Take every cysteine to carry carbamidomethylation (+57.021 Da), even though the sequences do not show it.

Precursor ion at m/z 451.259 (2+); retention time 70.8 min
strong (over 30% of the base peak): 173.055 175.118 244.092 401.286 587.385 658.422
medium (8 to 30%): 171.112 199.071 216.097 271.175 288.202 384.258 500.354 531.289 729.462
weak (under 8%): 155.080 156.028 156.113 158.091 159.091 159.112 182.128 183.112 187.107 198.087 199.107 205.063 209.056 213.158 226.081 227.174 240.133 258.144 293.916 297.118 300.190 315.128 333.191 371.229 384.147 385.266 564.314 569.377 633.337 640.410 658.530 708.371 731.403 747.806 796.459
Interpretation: DGAASVLIR
Match probability: 99%
Also possible: n/a
Matched intensity: 86%; Residues the ladder does not order: D1-G2
Annotation: 175.12 (y1), 288.20 (y2), 401.29 (y3), 500.35 (y4), 587.39 (y5), 658.42 (y6), 729.46 (y7), 173.06 (b2), 244.09 (b3), 315.13 (b4), 158.09 (y1-NH3), 271.18 (y2-NH3), 384.26 (y3-NH3), 569.38 (y5-H2O), 640.41 (y6-H2O), 226.08 (b3-H2O), 297.12 (b4-H2O), 384.15 (b5-H2O), 216.10 (a3), 159.11 (int. SV-CO), 187.11 (int. SV), 213.16 (int. VL), 227.17 (int. LI), 240.13 (int. ASV-H2O), 258.14 (int. ASV), 300.19 (int. SVL), 371.23 (int. ASVL)

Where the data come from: Two marine Synechococcus strains, an oceanic isolate (clade II) and a coastal isolate (clade CB5), were acclimated in semi-continuous triplicate cultures to iron-replete or iron-limited conditions at 27°C and 30°C to study how warming and iron limitation jointly shape physiology and the proteome. Proteomes were compared between temperature and iron treatments within each strain. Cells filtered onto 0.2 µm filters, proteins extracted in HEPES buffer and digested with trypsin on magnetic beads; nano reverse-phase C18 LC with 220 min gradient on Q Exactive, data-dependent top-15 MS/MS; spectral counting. Recorded for this sample: organism: Synechococcus sp; material: cells; medium: Aquil synthetic seawater. Digest: trypsin. The instrument used was Q Exactive.